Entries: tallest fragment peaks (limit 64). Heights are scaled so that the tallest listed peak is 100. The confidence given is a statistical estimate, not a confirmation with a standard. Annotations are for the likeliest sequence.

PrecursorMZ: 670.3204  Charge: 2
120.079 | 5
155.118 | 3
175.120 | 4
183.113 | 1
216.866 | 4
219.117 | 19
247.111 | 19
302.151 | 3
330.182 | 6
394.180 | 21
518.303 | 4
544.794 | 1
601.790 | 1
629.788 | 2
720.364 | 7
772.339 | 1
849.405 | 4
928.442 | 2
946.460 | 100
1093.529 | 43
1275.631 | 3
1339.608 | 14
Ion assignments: 175.120 y1, 518.303 y4, 720.364 y6, 849.405 y7, 946.460 y8, 1093.529 y9, 247.111 b2, 394.180 b3, 928.442 y8-H2O, 183.113 b2-CH4SO, 330.182 b3-CH4SO, 219.117 a2, 120.079 immonium F
Peptide call: M[Oxidation]VFPESDSQKR
Certainty: high
Modified residues: oxidation on M1
Elemental formula: C56H90N16O20S
Theoretical neutral mass: 1338.6238 Da
Precursor mass error: +1.8 ppm
Bonds covered: 6 of 10
Source protein: Phosphatidylinositol 4-phosphate 3-kinase C2 domain-containing subunit alpha (PIK3C2A, O00443)
Residues: 76-86
Protein's organism: Homo sapiens
Observed mass: 1338.626 Da

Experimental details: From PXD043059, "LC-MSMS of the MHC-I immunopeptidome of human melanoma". The biological material was derived from Homo sapiens. Experimental condition: extract: MHC class I immunoprecipitated peptides. No digest: the peptides were measured without adding a protease. Measurements were performed with orbitrap as the instrument.